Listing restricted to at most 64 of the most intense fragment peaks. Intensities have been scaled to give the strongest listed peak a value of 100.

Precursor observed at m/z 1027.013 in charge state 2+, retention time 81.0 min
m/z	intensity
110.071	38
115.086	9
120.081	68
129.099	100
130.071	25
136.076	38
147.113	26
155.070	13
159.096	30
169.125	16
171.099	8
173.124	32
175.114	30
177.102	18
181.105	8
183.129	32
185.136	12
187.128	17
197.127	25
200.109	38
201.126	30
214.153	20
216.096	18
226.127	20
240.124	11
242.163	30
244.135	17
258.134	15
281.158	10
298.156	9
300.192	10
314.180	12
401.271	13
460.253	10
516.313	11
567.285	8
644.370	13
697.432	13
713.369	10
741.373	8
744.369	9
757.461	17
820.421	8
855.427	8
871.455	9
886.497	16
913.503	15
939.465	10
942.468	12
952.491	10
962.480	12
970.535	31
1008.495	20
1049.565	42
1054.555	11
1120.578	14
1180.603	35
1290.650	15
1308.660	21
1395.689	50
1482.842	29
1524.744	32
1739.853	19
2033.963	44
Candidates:
1) SIISQESQMYELQDLLR: 0.99
Modifications: none
Intensity explained: 26%
Bond coverage: 11 of 16
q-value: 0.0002
Fragment matches: 1395.689: y11+ | 1049.565: y8+ | 136.076: imm. Y | 1180.603: y9+ | 1524.744: y12+ | 201.126: b2+ | 1308.660: y10+ | 1739.853: y14+ | 757.461: y6+ | 886.497: y7+ | 1290.650: y10-H2O+ | 644.370: y5+ | 516.313: y4+ | 855.427: b8-H2O+

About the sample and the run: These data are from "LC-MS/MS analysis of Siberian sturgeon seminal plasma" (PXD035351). Sample species: Acipenser baerii. Recorded for this sample: material: seminal plasma; treatment: LH-RH injection. Proteins were proteolysed with trypsin. The experiment used Orbitrap Exploris 480 as its mass spectrometer.